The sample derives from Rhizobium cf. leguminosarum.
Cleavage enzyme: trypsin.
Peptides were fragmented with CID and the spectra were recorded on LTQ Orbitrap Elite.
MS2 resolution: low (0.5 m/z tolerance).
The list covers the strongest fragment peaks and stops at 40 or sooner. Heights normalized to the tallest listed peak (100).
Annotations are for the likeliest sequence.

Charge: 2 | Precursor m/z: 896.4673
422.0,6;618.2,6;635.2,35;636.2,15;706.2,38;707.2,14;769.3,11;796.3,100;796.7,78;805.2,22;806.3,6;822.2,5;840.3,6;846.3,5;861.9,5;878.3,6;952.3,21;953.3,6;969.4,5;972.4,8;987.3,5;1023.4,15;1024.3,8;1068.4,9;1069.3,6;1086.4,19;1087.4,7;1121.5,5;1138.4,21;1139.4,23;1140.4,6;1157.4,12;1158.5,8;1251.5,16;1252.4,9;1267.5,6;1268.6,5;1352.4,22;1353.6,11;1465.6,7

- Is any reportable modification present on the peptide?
  None.

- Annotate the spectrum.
  635.2 y5; 706.2 y6 +A; 805.2 y7 +V; 952.3 y8 +F; 1023.4 y9 +A; 1138.4 y10 +D; 1251.5 y11 +L; 1352.4 y12 +T; 1465.6 y13 +L; 846.3 y16++ +PGA; 769.3 b8; 840.3 b9 +A; 987.3 b10 +F; 1086.4 b11 +V; 1157.4 b12 +A; 618.2 y5-NH3; 422.0 b5-H2O; 822.2 b9-H2O; 969.4 b10-H2O; 1068.4 b11-H2O; 1139.4 b12-H2O; 707.2 y6 M+1; 806.3 y7 M+1; 953.3 y8 M+1; 1024.3 y9 M+1; 1069.3 b11-H2O M+1; 1087.4 b11 M+1; 1140.4 b12-H2O M+1; 1158.5 b12 M+1; 1252.4 y11 M+1; 1353.6 y12 M+1

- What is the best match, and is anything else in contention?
  TPGALTLDAFVAPYEAR
Match confidence: 99%